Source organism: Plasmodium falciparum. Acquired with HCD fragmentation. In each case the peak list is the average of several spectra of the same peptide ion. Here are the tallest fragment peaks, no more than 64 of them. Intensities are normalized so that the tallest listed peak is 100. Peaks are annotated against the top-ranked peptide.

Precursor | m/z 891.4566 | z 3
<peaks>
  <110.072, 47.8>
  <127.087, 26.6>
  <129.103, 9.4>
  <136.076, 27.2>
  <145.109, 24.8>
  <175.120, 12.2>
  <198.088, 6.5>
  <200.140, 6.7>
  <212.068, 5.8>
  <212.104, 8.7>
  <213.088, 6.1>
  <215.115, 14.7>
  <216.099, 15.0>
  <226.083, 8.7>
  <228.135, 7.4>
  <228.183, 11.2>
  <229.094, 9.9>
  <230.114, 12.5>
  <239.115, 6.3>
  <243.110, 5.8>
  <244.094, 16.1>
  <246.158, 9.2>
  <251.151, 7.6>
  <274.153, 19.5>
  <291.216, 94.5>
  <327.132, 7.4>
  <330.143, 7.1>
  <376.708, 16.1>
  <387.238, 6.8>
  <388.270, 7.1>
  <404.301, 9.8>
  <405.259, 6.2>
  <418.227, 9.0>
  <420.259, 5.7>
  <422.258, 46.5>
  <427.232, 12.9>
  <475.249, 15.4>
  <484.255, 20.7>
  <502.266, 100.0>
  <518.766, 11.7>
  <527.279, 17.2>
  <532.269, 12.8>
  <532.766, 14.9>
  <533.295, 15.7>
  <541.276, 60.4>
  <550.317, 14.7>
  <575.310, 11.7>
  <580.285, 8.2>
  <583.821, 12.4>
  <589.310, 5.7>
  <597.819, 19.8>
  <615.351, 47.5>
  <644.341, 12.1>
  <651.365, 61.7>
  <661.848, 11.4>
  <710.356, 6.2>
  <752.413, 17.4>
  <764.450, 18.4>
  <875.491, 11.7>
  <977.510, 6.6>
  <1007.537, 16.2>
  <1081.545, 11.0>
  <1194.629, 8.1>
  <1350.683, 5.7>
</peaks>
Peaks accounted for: y1 +K(+144.10) (291.216) | y2 +M (422.258) | y3 +Q (550.317) | y4 +T (651.365) | y5 +I (764.450) | y7 +DQ (1007.537) | y10 +NTQ (1350.683) | b1 +(+144.10)-E (274.153) | b2 +L (387.238) | b3 +D (502.266) | b4 +I (615.351) | b5 +H (752.413) | b5^2 (376.708) | b6^2 +T (427.232) | b7^2 +N (484.255) | b8 +N (1081.545) | b8^2 (541.276) | b9 +I (1194.629) | b9^2 (597.819) | b10^2 +Q (661.848) | y3-17 (533.295) | b6-18^2 (418.227) | b7-18^2 (475.249) | b8-18^2 (532.269) | b8-17^2 (532.766) | b9-17^2 (589.310) | b11-17^2 (710.356) | a1 (246.158) | internal TN-18 (198.088) | internal NI-28 (200.140) | internal TQ-18 (212.104) | internal QN-28 (215.115) | internal TN (216.099) | internal NI (228.135) | internal NN (229.094) | internal TQ (230.114) | internal HT (239.115) | internal QN (243.110) | internal QD (244.094) | internal IH (251.151) | internal TNN (330.143) | imm(H) (110.072) | tag ion (145.109)
Top hit: (+144.10)-ELDIHTNNIQNTQDQITQMK(+144.10), 0.99
PTMs: an iTRAQ 4-plex tag on the N-terminus and an iTRAQ 4-plex tag on K20
Molecular formula: C106[13C]6H186N32[15N]2O39S
Calculated monoisotopic mass: 2671.3479 Da
Matched intensity: 79%
Backbone bonds with an ion: 16 of 19
Order not shown by the fragments: N11-Q13, D14-Q15